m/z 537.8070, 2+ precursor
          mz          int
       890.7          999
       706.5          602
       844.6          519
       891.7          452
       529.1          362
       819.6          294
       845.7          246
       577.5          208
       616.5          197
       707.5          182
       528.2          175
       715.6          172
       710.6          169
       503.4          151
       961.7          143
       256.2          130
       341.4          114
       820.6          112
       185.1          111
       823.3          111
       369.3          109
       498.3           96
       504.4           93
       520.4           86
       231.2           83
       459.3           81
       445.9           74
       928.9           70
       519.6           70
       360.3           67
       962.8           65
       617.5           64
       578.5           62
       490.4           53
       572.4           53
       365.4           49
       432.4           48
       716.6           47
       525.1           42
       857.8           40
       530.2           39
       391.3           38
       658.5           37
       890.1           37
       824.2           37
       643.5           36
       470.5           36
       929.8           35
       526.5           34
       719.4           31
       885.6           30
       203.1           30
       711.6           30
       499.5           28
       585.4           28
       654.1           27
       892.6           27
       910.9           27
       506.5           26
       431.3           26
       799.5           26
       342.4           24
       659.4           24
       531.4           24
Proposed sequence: IAALESTIEK
Reliability: very high, 99%
Modified residues: none; Precursor mass error: +2.4 ppm; Intensity explained: 57%; Backbone bonds with an ion: 7 of 9; Taxon: Selaginella moellendorffii; Order taken from the database: T7-I8, E9-K10
Annotation: {"b2": 185.1, "b3": 256.2, "a4": 341.4, "b4": 369.3, "y8^2+": 445.9, "y4": 490.4, "b5": 498.3, "precursor-18^2+": 529.1, "y5": 577.5, "y5 isotope": 578.5, "b6": 585.4, "a7": 658.5, "y6": 706.5, "y6 isotope": 707.5, "b8": 799.5, "y7": 819.6, "y7 isotope": 820.6, "y8": 890.7, "y8 isotope": 891.7, "y9": 961.7, "y9 isotope": 962.8}

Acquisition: The sample was sourced from Selaginella moellendorffii. The protease used was trypsin. The instrument was Orbitrap Fusion Lumos. The fragment scans are low resolution (about ±0.5 m/z).